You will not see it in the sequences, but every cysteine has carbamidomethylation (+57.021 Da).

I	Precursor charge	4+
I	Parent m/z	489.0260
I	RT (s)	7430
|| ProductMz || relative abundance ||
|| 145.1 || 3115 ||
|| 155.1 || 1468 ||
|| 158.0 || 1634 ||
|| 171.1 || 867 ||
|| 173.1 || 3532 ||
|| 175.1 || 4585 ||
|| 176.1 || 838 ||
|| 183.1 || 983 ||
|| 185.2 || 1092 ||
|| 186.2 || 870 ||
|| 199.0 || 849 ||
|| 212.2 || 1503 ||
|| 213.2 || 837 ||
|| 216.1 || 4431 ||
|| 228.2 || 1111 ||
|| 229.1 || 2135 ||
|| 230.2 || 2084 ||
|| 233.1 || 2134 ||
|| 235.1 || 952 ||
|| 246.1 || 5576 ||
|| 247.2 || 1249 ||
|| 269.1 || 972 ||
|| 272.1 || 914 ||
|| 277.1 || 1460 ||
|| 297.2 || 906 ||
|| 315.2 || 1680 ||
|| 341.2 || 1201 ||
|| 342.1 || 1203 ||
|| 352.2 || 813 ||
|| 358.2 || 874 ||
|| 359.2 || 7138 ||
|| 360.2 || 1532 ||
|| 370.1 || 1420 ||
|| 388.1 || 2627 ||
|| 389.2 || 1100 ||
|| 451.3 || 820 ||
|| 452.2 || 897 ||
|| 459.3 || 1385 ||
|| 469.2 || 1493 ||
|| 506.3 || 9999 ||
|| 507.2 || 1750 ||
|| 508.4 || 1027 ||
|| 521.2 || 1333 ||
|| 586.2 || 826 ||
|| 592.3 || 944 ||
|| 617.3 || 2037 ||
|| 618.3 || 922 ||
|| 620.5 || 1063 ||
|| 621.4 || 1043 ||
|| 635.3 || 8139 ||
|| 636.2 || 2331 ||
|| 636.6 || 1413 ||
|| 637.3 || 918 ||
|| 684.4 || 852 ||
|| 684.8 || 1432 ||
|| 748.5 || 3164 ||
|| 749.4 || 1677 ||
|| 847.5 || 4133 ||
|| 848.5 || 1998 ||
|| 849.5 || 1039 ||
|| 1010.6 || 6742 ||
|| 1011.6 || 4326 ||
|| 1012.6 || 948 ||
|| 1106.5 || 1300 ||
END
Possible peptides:
- ATSQVVAGTKYVIEFIAR, very strong
PTMs: none; Chemical formula: C89H145N23O26; Calculated monoisotopic mass: 1952.0731 Da; Intensity explained: 68%; Protein: Kininogen-1 (Kng1, O08677)
Peak assignments: 175.1 is y1, 246.1 is y2, 359.2 is y3, 506.3 is y4, 635.3 is y5, 748.5 is y6, 847.5 is y7, 1010.6 is y8, 620.5 is y10++, 684.4 is y12++, 173.1 is b2, 388.1 is b4, 1106.5 is b11, 158.0 is y1-NH3, 228.2 is y2-H2O, 229.1 is y2-NH3, 341.2 is y3-H2O, 617.3 is y5-H2O, 155.1 is b2-H2O, 370.1 is b4-H2O, 469.2 is b5-H2O, 145.1 is a2, 459.3 is a5, 507.2 is y4 isotope, 618.3 is y5-H2O isotope, 636.2 is y5 isotope, 749.4 is y6 isotope, 848.5 is y7 isotope, 1011.6 is y8 isotope

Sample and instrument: Source species: Mus musculus. Proteolytic enzyme: trypsin. The fragment scans are low resolution (about ±0.5 m/z).